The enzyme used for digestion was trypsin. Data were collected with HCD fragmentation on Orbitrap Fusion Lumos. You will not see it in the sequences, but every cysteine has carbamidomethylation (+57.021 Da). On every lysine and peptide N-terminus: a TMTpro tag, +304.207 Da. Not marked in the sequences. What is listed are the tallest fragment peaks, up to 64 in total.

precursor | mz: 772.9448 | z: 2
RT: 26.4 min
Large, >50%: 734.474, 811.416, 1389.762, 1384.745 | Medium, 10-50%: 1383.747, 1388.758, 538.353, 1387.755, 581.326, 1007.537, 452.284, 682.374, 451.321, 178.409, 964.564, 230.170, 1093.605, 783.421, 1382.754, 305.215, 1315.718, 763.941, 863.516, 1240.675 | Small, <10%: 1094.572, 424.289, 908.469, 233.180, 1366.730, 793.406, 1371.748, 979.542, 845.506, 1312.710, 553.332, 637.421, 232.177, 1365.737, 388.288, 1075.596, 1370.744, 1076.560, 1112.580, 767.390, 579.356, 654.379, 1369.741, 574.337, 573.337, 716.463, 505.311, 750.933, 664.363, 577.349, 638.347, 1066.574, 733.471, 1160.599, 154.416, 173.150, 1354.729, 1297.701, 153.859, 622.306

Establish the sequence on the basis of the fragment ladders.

Neutral precursor mass: 1543.875 Da, from m/z 772.9448 at charge 2+.

y ladder, starting at 19.018 for water plus a proton, read from the C-terminus:
y1 451.321: +432.303 = K(+304.21)
y2 538.353: +87.032 = S
y3 637.421: +99.068 = V
y4 734.474: +97.053 = P
y5 863.516: +129.042 = E
y6 964.564: +101.048 = T
y7 1093.605: +129.041 = E
From the last y ion to the whole peptide (MH+): 451.28 = F with the terminal +304.21

b series, N-terminal residue first, counted from a proton (1.007):
b1 452.284: +451.277 = F with the terminal +304.21
b2 581.326: +129.042 = E
b3 682.374: +101.048 = T
b4 811.416: +129.042 = E
b5 908.469: +97.053 = P
b6 1007.537: +99.068 = V
b7 1094.572: +87.035 = S
What is left from the last b ion to MH+ less water: 432.30 = K(+304.21)

The match is FETEPVSK (calculated mass 1543.874 Da).

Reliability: very strong
Ion assignments: 734.474 y(4); 811.416 b(4); 538.353 y(2); 581.326 b(2); 1007.537 b(6); 452.284 b(1); 682.374 b(3); 451.321 y(1); 964.564 y(6); 1093.605 y(7); 783.421 a(4); 305.215 intact tag; 763.941 prec-H2O++; 863.516 y(5); 1094.572 b(7); 424.289 a(1); 908.469 b(5); 793.406 b(4)-H2O; 979.542 a(6); 845.506 y(5)-H2O; 553.332 a(2); 637.421 y(3); 1075.596 y(7)-H2O; 1076.560 b(7)-H2O; 654.379 a(3); 716.463 y(4)-H2O; 664.363 b(3)-H2O; 1066.574 a(7)